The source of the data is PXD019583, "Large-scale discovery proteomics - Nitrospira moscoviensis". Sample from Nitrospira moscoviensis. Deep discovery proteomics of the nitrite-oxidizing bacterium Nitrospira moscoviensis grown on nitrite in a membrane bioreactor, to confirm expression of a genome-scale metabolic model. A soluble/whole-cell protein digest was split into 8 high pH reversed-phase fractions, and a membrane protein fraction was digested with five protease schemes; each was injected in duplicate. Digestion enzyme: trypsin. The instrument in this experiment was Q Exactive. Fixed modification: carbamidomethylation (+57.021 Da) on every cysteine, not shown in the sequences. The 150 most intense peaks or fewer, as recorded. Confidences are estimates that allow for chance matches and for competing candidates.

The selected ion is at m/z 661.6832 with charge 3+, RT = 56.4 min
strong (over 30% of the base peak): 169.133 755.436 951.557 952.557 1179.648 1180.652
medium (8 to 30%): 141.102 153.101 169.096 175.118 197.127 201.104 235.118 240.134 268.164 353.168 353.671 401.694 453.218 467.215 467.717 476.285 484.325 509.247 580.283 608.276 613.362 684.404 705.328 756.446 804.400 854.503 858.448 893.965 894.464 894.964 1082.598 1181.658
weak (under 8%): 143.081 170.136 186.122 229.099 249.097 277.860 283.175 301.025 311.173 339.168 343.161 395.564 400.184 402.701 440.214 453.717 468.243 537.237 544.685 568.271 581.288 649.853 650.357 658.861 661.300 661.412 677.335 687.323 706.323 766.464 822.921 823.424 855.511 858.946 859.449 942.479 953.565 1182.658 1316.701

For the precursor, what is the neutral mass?
M = (m/z − 1.00728) × 3 = 1982.028 Da.

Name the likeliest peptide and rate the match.
* VPAAAEQHPMPVAAEVLRP, high

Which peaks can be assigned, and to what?
y9	951.557
y11	1179.648
y9 isotope	952.557
y11 isotope	1180.652
y7	755.436
a2	169.133
b2	197.127
int PA	169.096
int PA-CO	141.102
y17^2	893.965
int PAA	240.134
y6	684.404
y11 2nd isotope	1181.658
y17^2 isotope	894.464
y9^2	476.285
int PM-CO	201.104
y10	1082.598
y7 isotope	756.446
y4	484.325
b3	268.164
y8	854.503
y16^2	858.448
int HP	235.118
b8	804.400
y5	613.362
y17^2 2nd isotope	894.964
int PAAAEQ	568.271
y11 3rd isotope	1182.658
y16^2 2nd isotope	859.449
int PM	229.099
y12	1316.701
y12-H2O^2	649.853
y9 2nd isotope	953.565
y12-H2O^2 isotope	650.357
int PAAAE	440.214
int PVAAE	468.243
y12^2	658.861
y15^2	822.921
y16^2 isotope	858.946
b14-NH3^2	677.335
int AAEQ	400.184
int AAAE	343.161
y8 isotope	855.511
a2 isotope	170.136
int AA	143.081
y18^2	942.479
y15^2 isotope	823.424

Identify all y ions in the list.
y4, y5, y6, y7, y8, y9, y10, y11, y12, y15, y16, y17 and y18.

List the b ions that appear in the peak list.
b2, b3 and b8.

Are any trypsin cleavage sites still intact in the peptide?
There are none.

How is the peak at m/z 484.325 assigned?
m/z 484.325 is labelled y4, which refers to the last 4 residues (VLRP), charge 1+.